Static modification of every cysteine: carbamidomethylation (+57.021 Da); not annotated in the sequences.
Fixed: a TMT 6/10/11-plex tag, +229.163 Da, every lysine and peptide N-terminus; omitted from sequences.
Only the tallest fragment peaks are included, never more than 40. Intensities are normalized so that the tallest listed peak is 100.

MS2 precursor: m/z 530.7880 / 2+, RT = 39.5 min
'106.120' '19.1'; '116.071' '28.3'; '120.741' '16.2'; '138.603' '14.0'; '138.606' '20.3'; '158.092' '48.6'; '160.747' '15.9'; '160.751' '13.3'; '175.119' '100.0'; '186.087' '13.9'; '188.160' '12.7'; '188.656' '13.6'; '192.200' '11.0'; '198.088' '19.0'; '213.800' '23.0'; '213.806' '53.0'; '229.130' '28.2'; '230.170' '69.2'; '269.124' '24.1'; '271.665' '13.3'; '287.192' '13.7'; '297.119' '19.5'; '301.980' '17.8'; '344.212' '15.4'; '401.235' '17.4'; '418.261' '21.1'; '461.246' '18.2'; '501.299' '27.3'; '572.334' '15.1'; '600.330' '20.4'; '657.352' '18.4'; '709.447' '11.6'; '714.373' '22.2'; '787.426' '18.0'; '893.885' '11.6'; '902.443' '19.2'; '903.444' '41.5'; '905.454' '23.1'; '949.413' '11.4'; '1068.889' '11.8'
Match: GGGQAGGTAR, almost certain, 99%
Formula: C39[13C]4H74N15[15N]O15
Calculated monoisotopic mass: 1059.5624 Da
Mass error: -0.9 ppm
Bonds covered: 7 of 9
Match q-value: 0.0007
Species: Drosophila melanogaster
Precursor neutral mass: 1059.561 Da
Fragment annotation:
y1: 175.12
y5: 461.25
b1: 287.19
b2: 344.21
b3: 401.24
b5: 600.33
b6: 657.35
b7: 714.37
y1-NH3: 158.09
y2-NH3: 229.13
a5: 572.33
int AGG: 186.09
tag ion: 230.17

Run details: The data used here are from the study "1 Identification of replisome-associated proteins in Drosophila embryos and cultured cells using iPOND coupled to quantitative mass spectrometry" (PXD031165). Source species: Drosophila melanogaster. Recorded for this sample: material: whole embryos; time: 3-5 h after egg laying (post-MZT); extract: iPOND streptavidin pull-down of EdU-labelled nascent chromatin; multiplexed conditions: EdU pulse and thymidine chase replicates. The digest was prepared with trypsin. The peptide ions were fragmented by HCD.